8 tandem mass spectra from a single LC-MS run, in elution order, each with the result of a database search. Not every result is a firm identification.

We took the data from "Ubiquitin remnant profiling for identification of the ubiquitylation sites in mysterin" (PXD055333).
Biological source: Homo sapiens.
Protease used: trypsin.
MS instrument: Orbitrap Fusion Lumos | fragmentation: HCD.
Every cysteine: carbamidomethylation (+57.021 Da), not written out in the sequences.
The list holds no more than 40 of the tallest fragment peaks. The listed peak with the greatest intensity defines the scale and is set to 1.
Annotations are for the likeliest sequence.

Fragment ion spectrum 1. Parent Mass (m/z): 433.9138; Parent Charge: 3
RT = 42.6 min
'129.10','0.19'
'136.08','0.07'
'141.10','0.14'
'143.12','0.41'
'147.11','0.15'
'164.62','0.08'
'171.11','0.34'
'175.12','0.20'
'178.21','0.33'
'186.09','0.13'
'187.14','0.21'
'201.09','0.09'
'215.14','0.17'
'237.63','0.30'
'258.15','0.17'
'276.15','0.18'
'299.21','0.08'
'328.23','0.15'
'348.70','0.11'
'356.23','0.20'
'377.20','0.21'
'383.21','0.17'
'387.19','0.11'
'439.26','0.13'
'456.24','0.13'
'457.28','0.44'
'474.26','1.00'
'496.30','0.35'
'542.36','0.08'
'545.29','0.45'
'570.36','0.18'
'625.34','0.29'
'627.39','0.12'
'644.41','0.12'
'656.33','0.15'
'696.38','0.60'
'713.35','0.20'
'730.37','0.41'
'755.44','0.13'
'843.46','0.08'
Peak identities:
| m/z | ion |
|---|---|
| 147.11 | y(1) |
| 276.15 | y(2) |
| 377.20 | y(3) |
| 474.26 | y(4) |
| 237.63 | y(4)^2 |
| 545.29 | y(5) |
| 730.37 | y(7) |
| 843.46 | y(8) |
| 356.23 | b(2) |
| 457.28 | b(3) |
| 570.36 | b(4) |
| 627.39 | b(5) |
| 755.44 | b(6) |
| 129.10 | y(1)-H2O |
| 258.15 | y(2)-H2O |
| 456.24 | y(4)-H2O |
| 656.33 | y(6)-NH3 |
| 713.35 | y(7)-NH3 |
| 439.26 | b(3)-H2O |
| 328.23 | a(2) |
| 542.36 | a(4) |
| 143.12 | int. IG-CO |
| 171.11 | int. IG |
| 186.09 | int. GQ |
| 187.14 | int. IT-CO |
| 215.14 | int. IT |
Ranked matches:
- K(+114.04)ITIGQAPTEK [confident, 99%]

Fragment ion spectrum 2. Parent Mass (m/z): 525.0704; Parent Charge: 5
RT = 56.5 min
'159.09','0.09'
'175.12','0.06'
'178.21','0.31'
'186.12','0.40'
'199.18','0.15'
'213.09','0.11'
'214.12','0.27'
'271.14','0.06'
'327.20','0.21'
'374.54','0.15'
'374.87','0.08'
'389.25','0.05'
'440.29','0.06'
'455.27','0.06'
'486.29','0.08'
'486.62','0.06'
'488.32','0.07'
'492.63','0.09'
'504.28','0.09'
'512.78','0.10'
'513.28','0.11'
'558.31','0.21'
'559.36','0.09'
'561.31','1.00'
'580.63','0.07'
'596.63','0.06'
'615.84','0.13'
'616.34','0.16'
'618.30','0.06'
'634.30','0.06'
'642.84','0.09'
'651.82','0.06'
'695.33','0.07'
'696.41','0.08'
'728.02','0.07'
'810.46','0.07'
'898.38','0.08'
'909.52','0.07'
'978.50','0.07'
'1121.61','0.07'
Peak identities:
| m/z | ion |
|---|---|
| 488.32 | y(3) |
| 559.36 | y(4) |
| 696.41 | y(5) |
| 810.46 | y(6) |
| 909.52 | y(7) |
| 455.27 | y(7)^2 |
| 512.78 | y(8)^2 |
| 1121.61 | y(9) |
| 561.31 | y(9)^2 |
| 374.54 | y(9)^3 |
| 642.84 | y(10)^2 |
| 728.02 | y(18)^3 |
| 214.12 | b(2) |
| 327.20 | b(3) |
| 440.29 | b(4) |
| 186.12 | a(2) |
| 213.09 | int. PD |
| 159.09 | W immonium |
| 513.28 | y(8)^2+i |
Ranked matches:
- NVIIWGNHSSTQYPDVNHAK(+114.04)VK [confident, 98%]

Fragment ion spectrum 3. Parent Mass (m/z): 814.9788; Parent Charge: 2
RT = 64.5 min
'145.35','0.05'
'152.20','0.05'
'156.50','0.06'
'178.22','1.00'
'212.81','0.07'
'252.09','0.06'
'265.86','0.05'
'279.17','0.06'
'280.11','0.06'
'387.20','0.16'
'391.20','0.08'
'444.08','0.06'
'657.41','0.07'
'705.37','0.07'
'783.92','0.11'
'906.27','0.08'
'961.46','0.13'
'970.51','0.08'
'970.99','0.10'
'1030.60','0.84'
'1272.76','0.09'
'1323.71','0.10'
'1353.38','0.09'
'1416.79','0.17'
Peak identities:
| m/z | ion |
|---|---|
| 657.41 | y(6) |
| 1030.60 | y(9) |
| 1272.76 | y(10) |
| 1416.79 | y(12) |
| 387.20 | int. GSK(+114.04) |
Ranked matches:
- IVGSK(+114.04)PLYVALAQR [probable, 90%]

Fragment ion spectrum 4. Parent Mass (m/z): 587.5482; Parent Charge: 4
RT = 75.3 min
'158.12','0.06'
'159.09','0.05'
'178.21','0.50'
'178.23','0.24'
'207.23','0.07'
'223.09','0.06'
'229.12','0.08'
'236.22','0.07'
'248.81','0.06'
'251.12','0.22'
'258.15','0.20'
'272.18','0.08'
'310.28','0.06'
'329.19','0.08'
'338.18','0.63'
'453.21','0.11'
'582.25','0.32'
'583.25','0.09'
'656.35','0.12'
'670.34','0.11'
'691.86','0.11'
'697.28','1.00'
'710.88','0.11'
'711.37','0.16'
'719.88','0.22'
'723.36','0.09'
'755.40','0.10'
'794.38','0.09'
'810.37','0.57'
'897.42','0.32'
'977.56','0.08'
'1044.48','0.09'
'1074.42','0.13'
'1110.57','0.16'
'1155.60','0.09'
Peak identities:
| m/z | ion |
|---|---|
| 338.18 | y(2) |
| 453.21 | y(3) |
| 582.25 | y(4) |
| 697.28 | y(5) |
| 810.37 | y(6) |
| 258.15 | b(3) |
| 329.19 | b(4) |
| 719.88 | b(14)^2 |
| 710.88 | b(14)-H2O^2 |
| 229.12 | int. ID |
| 711.37 | b(14)-H2O^2+i |
Ranked matches:
- SGLAAK(+114.04)HFIDVGAGVIDEDYR [probable, 90%]

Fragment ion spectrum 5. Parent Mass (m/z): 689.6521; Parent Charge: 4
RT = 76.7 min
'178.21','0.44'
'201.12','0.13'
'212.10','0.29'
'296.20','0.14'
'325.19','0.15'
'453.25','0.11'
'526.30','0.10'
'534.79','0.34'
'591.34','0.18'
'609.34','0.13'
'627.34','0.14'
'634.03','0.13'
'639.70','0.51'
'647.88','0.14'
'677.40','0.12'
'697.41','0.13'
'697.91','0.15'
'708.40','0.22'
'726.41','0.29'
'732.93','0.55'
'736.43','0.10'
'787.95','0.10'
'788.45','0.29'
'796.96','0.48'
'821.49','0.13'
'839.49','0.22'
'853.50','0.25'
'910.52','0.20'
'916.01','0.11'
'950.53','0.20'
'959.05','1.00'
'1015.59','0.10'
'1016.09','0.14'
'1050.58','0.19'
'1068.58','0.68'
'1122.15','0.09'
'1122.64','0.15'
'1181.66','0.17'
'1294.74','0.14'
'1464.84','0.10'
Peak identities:
| m/z | ion |
|---|---|
| 1068.58 | y(8) |
| 534.79 | y(8)^2 |
| 1181.66 | y(9) |
| 591.34 | y(9)^2 |
| 1294.74 | y(10) |
| 647.88 | y(10)^2 |
| 697.41 | y(11)^2 |
| 1464.84 | y(12) |
| 732.93 | y(12)^2 |
| 796.96 | y(13)^2 |
| 853.50 | y(14)^2 |
| 910.52 | y(15)^2 |
| 959.05 | y(16)^2 |
| 639.70 | y(16)^3 |
| 1015.59 | y(17)^2 |
| 677.40 | y(17)^3 |
| 1122.15 | y(20)^2 |
| 201.12 | b(2) |
| 627.34 | b(7) |
| 726.41 | b(8) |
| 839.49 | b(9) |
| 787.95 | y(13)-H2O^2 |
| 788.45 | y(13)-NH3^2 |
| 950.53 | y(16)-NH3^2 |
| 296.20 | b(3)-H2O |
| 609.34 | b(7)-H2O |
| 708.40 | b(8)-H2O |
| 821.49 | b(9)-H2O |
| 212.10 | int. PN |
| 325.19 | int. LPN |
| 453.25 | int. PNIQ |
| 697.91 | y(11)^2+i |
| 1016.09 | y(17)^2+i |
| 1122.64 | y(20)^2+i |
Ranked matches:
- VTIAQGGVLPNIQAVLLPKK(+114.04)TESHK [possible, 50%]
- VTIAQGGVLPNIQAVLLPK(+114.04)KTESHK [possible, 45%]

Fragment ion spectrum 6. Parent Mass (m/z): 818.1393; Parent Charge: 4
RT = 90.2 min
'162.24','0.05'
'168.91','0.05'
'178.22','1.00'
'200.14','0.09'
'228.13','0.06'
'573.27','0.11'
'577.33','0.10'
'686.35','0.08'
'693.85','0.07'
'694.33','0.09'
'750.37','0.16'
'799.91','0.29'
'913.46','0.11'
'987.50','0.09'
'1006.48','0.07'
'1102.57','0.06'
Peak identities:
| m/z | ion |
|---|---|
| 577.33 | y(4) |
| 750.37 | y(12)^2 |
| 799.91 | y(13)^2 |
| 913.46 | y(15)^2 |
| 573.27 | b(5) |
| 686.35 | b(6) |
Ranked matches:
- IEGCIIGFDEYM(+15.99)NLVLDDAEEIHSK(+114.04)TK [possible, 55%]
- IEGCIIGFDEYM(+15.99)NLVLDDAEEIHSKTK(+114.04) [unlikely, 5%]

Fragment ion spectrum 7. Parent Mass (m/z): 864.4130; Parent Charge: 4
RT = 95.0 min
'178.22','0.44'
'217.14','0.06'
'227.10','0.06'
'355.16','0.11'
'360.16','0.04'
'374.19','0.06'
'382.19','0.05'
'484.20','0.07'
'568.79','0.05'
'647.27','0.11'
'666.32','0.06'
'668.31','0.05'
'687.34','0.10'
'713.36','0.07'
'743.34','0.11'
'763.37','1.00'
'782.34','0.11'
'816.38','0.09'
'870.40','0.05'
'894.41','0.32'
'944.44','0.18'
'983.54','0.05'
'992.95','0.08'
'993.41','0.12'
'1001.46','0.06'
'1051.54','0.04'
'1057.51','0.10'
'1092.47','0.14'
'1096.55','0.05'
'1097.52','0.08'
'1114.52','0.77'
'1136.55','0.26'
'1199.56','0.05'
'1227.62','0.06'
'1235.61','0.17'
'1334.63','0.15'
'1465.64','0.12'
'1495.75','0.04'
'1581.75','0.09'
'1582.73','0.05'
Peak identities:
| m/z | ion |
|---|---|
| 666.32 | y(6) |
| 763.37 | y(7) |
| 382.19 | y(7)^2 |
| 894.41 | y(8) |
| 1136.55 | y(9) |
| 568.79 | y(9)^2 |
| 1235.61 | y(10) |
| 1001.46 | y(16)^2 |
| 1114.52 | y(18)^2 |
| 743.34 | y(18)^3 |
| 1199.56 | y(20)^2 |
| 360.16 | b(3) |
| 687.34 | b(6) |
| 816.38 | b(7) |
| 944.44 | b(8) |
| 1057.51 | b(9) |
| 1227.62 | b(11) |
| 1581.75 | b(14) |
| 992.95 | y(16)-NH3^2 |
| 1096.55 | b(10)-H2O |
| 1097.52 | b(10)-NH3 |
| 217.14 | a(2) |
| 227.10 | int. PE |
| 355.16 | int. PEQ |
| 374.19 | int. K(+114.04)M |
| 484.20 | int. PEQE |
Ranked matches:
- LMDLDVEQLGIPEQEYSCVVK(+114.04)MPSGEFAR [probable, 90%]

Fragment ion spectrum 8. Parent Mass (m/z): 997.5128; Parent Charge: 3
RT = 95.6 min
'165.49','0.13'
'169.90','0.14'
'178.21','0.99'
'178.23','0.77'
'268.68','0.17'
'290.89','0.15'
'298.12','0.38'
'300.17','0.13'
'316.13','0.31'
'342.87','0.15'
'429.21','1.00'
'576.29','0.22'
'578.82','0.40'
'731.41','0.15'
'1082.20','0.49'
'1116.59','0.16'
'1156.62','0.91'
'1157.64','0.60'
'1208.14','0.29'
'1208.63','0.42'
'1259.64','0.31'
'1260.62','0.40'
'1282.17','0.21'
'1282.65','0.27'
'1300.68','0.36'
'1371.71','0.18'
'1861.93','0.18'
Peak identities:
| m/z | ion |
|---|---|
| 731.41 | y(6) |
| 1156.62 | y(11) |
| 578.82 | y(11)^2 |
| 1300.68 | y(13) |
| 1371.71 | y(14) |
| 1861.93 | y(20) |
| 1208.14 | y(24)^2 |
| 316.13 | b(2) |
| 429.21 | b(3) |
| 576.29 | b(4) |
| 298.12 | b(2)-H2O |
| 300.17 | int. WL |
Ranked matches:
- (+42.01)-SWLFPLTK(+114.04)SASSSAAGSPGGLTSLQQQK [probable, 90%]